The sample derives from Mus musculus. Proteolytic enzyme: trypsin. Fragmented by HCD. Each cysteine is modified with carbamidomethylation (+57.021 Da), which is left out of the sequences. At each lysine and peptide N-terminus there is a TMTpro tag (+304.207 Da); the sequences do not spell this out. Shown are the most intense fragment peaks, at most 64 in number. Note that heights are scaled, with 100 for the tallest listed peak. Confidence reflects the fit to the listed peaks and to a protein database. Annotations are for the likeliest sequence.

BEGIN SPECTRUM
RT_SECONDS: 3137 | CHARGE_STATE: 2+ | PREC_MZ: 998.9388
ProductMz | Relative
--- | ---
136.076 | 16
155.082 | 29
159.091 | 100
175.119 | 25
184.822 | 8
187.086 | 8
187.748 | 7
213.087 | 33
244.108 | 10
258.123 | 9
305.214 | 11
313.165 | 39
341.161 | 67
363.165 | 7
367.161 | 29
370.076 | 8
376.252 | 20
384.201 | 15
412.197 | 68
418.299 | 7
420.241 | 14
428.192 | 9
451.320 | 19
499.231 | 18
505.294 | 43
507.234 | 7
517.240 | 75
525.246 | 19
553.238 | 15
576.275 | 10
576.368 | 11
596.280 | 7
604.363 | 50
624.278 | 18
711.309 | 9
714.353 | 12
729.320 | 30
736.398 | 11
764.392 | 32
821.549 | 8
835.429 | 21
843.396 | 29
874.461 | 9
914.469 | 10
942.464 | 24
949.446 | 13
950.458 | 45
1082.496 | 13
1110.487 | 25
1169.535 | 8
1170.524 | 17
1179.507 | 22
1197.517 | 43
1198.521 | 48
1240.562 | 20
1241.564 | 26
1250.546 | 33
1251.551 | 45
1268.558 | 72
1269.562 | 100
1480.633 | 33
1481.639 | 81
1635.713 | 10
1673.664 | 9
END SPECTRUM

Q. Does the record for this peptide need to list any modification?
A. None to report.

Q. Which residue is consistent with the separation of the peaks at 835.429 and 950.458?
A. Here the gap is 115.029, a match for aspartate (D) with its residue mass of 115.027.

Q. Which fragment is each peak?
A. 363.165 (y3 +WAS) | 517.240 (y5 +PG) | 729.320 (y7 +PD) | 376.252 (b1 +A) | 505.294 (b2 +E) | 604.363 (b3 +V) | 764.392 (b4 +C) | 835.429 (b5 +A) | 950.458 (b6 +D) | 1110.487 (b7 +C) | 1197.517 (b8 +S) | 1268.558 (b9 +A) | 1480.633 (b11 +PD) | 499.231 (y5-H2O) | 711.309 (y7-H2O) | 1179.507 (b8-H2O) | 1250.546 (b9-H2O) | 576.368 (a3) | 736.398 (a4) | 1082.496 (a7) | 1240.562 (a9) | 155.082 (internal PG) | 213.087 (internal PD) | 244.108 (internal GW) | 258.123 (internal WA) | 341.161 (internal PGW) | 367.161 (internal PDPG) | 412.197 (internal PGWA) | 553.238 (internal PDPGW) | 624.278 (internal PDPGWA) | 159.091 (imm(W)) | 305.214 (whole tag) | 1198.521 (b8 M+1) | 1241.564 (a9 M+1) | 1251.551 (b9-H2O M+1) | 1269.562 (b9 M+1)

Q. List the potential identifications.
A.
- AEVCADCSAPDPGWAS (prob. 99%)

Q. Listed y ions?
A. y3, y5 and y7.